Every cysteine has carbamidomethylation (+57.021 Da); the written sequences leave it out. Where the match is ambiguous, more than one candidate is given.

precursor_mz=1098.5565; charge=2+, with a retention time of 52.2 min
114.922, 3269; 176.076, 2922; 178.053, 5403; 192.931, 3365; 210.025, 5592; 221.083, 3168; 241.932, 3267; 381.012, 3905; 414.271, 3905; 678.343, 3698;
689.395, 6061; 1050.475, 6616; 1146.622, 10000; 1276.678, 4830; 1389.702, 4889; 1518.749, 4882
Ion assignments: {"414.271": "y4", "689.395": "y6 +FQ", "1146.622": "y10", "1389.702": "y12 +NE", "1518.749": "y13 +E", "678.343": "b7", "1050.475": "b10 +ENE"}
Interpretation: AAALDVHENEPFNVFQGPLK 90%
Mods: none
Chemical formula: C100H150N26O30
Calculated monoisotopic mass: 2195.1011 Da
Precursor mass error: -1.2 ppm
Matched intensity: 53%
Backbone bonds with an ion: 5 of 19
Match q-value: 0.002
Order taken from the database: A1-H7, N9-E10, P11-V14, F15-Q16, G17-K20

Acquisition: Digestion protease: trypsin. Measured on Q Exactive (HCD).